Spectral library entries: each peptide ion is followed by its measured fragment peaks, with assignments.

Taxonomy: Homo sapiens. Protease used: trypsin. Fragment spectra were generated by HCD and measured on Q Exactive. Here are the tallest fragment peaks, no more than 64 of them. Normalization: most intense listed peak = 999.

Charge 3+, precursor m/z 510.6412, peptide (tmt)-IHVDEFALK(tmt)
120.077 16
120.081 380 imm F
136.076 40
157.133 22
173.149 21
175.119 90
176.159 23
191.118 20
215.103 48 internal VD
217.082 18 internal DE-CO
221.114 20
226.663 253
230.170 533 cleaved tag
235.119 24
240.660 262 b_2++
245.077 92 internal DE
247.196 17
248.181 364
249.123 21
276.196 20
289.208 19
290.195 56 b_3++
315.259 148 a_1
343.254 420 b_1
347.207 59
347.708 999 b_4++
359.212 17
365.238 88
376.276 718 y_1
392.145 23 internal DEF
398.232 102
403.223 19 b_5-H2O++
412.229 458 b_5++
441.220 18
447.314 19
452.319 121 a_2
462.760 56
465.231 17
475.343 41
479.309 19
480.313 756 b_2
485.764 50 b_6++
488.358 19
489.360 618 y_2
492.267 23
494.282 23
501.287 22
522.273 17
551.385 38 a_3
560.397 423 y_3
579.381 104 b_3
614.369 17
629.830 23
630.328 23
639.331 19
641.350 22
667.328 39
669.341 40
694.409 216 b_4
707.467 92 y_4
784.443 22
795.456 45 a_5
823.448 102 b_5
951.532 19 y_6
ID confidence: confident, 99%

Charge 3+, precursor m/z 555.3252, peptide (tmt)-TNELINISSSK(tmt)
120.081 261
136.076 37
155.118 33
173.149 28
175.119 50
176.160 32
183.113 52
188.160 37
200.139 104 internal IN-CO
211.108 36
213.087 36
228.134 98 internal IN
230.170 465 cleaved tag
248.181 113
287.191 15
287.655 47
306.660 144
314.149 15
331.218 49 b_1
340.691 16
343.254 31
344.197 15
365.238 14
367.229 68
376.276 372 y_1
416.233 122
445.261 130 b_2
463.307 257 y_2
477.323 81
496.771 67
498.269 33
501.323 44
516.336 25
529.318 135
532.330 27 y_3-H2O
534.345 109
546.309 177 a_3
548.360 62
550.340 417 y_3
573.302 43
574.303 999 b_3
601.352 63 y_9-H2O++
612.313 69
619.361 44 y_4-H2O
636.368 31
637.372 683 y_4
642.366 14
649.371 96
659.395 141 a_4
686.391 35
687.388 884 b_4
690.844 30
725.398 47
741.399 275
750.455 56 y_5
772.477 44 a_5
799.477 16
800.472 351 b_5
864.498 64 y_6
869.493 17
886.518 40 a_6
888.466 17
913.513 27
914.515 339 b_6
ID confidence: confident, 99%